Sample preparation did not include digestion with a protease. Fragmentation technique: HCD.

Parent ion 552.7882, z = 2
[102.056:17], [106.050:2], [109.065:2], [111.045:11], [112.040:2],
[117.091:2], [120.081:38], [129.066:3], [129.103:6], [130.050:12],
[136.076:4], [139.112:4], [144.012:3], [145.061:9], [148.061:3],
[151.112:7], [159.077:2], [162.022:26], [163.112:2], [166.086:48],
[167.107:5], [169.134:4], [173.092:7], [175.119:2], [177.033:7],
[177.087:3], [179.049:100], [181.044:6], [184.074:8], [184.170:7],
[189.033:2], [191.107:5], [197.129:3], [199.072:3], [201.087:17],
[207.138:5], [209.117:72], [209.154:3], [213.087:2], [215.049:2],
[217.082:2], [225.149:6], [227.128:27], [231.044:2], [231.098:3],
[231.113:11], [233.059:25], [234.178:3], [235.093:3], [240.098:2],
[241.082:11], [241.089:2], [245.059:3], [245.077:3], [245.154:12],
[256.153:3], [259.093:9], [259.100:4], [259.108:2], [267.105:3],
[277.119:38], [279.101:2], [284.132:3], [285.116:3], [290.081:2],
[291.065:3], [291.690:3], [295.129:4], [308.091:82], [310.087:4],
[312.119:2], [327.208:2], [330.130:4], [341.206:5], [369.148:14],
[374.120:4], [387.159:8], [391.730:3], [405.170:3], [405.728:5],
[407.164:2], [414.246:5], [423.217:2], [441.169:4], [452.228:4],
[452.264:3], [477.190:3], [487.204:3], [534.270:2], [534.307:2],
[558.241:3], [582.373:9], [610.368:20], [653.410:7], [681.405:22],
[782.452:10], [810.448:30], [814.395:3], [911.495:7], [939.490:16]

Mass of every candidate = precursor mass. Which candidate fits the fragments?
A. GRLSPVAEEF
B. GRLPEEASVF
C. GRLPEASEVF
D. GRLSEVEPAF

It's A: GRLSPVAEEF.

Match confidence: 99%
Marked peaks: 102.056 [immonium E], 120.081 [immonium F], 166.086 [y1+], 256.153 [b5++], 277.119 [y2-H2O+], 295.129 [y2+], 312.119 [int AEE-H2O], 330.130 [int AEE], 341.206 [b7++], 405.728 [b8++], 414.246 [b4+], 582.373 [a6+], 610.368 [b6+], 653.410 [a7+], 681.405 [b7+], 782.452 [a8+], 810.448 [b8+], 911.495 [a9+], 939.490 [b9+]